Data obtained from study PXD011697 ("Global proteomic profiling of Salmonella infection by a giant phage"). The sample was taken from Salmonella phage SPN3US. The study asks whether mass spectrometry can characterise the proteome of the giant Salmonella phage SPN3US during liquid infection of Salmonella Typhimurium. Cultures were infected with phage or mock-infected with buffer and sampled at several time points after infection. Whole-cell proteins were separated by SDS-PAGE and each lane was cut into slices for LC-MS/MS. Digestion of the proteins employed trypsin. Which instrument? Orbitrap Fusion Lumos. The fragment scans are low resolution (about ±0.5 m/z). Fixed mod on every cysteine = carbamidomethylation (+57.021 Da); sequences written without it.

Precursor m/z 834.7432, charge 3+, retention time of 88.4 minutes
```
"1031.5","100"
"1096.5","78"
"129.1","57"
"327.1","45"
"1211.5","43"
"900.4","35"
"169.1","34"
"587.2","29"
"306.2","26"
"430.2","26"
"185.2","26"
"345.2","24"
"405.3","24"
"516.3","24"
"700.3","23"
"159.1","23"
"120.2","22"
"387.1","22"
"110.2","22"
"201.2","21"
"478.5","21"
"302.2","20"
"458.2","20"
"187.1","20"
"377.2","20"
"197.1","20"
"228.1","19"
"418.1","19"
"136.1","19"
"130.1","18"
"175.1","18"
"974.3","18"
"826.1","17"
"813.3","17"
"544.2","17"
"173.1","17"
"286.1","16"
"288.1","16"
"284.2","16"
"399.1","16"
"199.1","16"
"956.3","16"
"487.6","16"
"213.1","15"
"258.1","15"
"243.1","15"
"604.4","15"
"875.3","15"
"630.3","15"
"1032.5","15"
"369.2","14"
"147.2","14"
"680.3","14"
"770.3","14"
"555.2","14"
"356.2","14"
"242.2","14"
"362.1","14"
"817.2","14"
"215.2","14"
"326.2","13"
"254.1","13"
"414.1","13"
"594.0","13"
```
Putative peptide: CEQVGVDSVLVADVPVEESAPFR (0.60)
Peak assignments: imm(F) at 120.2, y1 at 175.1, b3 at 418.1, y9++ at 516.3, b11++ at 594.0, b7-H2O at 770.3, b8 at 875.3, b9 at 974.3, y9 at 1031.5, y9 isotope at 1032.5